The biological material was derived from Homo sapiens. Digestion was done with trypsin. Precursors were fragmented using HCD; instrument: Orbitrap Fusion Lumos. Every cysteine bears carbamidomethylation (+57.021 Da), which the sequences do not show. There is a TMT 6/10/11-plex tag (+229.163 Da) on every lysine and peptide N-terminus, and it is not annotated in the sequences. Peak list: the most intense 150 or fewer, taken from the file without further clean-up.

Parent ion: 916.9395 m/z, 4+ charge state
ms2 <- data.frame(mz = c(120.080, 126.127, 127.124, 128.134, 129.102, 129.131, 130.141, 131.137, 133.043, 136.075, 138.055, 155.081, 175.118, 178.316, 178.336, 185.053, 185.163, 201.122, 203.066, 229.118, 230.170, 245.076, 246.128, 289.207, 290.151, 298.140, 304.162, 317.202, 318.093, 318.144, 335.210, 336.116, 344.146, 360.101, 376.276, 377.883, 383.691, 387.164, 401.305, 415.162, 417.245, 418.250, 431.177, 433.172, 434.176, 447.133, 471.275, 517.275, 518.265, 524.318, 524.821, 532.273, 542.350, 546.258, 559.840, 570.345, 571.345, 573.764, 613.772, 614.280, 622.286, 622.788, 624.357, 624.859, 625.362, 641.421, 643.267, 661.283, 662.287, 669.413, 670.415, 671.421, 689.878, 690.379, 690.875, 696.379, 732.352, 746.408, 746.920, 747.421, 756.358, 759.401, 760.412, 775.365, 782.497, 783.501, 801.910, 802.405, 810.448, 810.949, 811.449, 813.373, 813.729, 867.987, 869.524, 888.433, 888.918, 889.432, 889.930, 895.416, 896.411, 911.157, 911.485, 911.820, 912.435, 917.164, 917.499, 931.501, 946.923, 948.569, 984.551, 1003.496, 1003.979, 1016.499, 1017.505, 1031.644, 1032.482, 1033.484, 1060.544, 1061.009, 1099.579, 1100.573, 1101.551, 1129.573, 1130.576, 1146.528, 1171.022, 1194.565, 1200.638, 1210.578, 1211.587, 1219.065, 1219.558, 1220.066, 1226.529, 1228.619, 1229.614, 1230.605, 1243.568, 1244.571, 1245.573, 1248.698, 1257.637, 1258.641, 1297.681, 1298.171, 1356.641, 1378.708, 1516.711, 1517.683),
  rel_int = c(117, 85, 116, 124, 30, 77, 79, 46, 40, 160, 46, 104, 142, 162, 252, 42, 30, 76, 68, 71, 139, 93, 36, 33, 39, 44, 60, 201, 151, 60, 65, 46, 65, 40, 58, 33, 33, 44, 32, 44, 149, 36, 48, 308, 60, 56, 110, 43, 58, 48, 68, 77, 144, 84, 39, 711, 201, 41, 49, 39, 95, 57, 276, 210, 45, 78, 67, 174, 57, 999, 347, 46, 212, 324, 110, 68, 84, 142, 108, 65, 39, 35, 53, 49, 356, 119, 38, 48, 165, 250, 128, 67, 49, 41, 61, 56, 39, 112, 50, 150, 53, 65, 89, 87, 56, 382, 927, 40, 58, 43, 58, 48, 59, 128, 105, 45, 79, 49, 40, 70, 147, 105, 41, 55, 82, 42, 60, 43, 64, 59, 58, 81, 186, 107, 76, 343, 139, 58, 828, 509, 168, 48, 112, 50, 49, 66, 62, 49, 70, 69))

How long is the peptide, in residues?
Its length is 30 residues.

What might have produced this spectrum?
SPGVVISDDEPGYDLDLFCIPNHYAEDLER (secure)

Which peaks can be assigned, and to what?
ion	m/z
y1	175.118
y2	304.162
y3	417.245
y4	532.273
y6	732.352
y7	895.416
y8	1032.482
y9	1146.528
y9(2+)	573.764
y10	1243.568
y10(2+)	622.286
y11	1356.641
y12	1516.711
y14(2+)	888.918
y20(2+)	1219.065
b1	317.202
b3	471.275
b4	570.345
b5	669.413
b6	782.497
b7	869.524
b8	984.551
b9	1099.579
b10	1228.619
y10-17	1226.529
y10-17(2+)	613.772
a1	289.207
a4	542.350
a5	641.421
a10	1200.638
precursor-18(4+)	912.435
internal-PG	155.081
internal-IS	201.122
internal-SD	203.066
internal-DL	229.118
internal-DE	245.076
internal-SDD	318.093
internal-PGY	318.144
internal-GYD	336.116
internal-DLD	344.146
internal-DDE	360.101
internal-ISDD	431.177
internal-PGYD	433.172
internal-SDDE	447.133
internal-PGYDL	546.258
internal-PGYDLD	661.283
imm. F	120.080
imm. C(cam)	133.043
imm. Y	136.075
whole tag	230.170
reporter ion	126.127
reporter ion	127.124
reporter ion	128.134
reporter ion	129.131
reporter ion	130.141
reporter ion	131.137
y3 isotope	418.250
internal-PGYD isotope	434.176
b4 isotope	571.345
y10-17(2+) isotope	614.280
y10(2+) isotope	622.788
internal-PGYDLD isotope	662.287
b5 isotope	670.415
b5 2nd isotope	671.421
b6 isotope	783.501
y7 isotope	896.411
y8 isotope	1033.484
b9 isotope	1100.573
y20(2+) isotope	1219.558
y20(2+) 2nd isotope	1220.066
b10 isotope	1229.614
y10 isotope	1244.571
y10 2nd isotope	1245.573
Likely interfering peptide: LKSMEAEMIQLQEELAAAER, charge 3, m/z 916.83; its peaks: y5 517.275, y7 759.401, y9 1016.499, y11 1257.637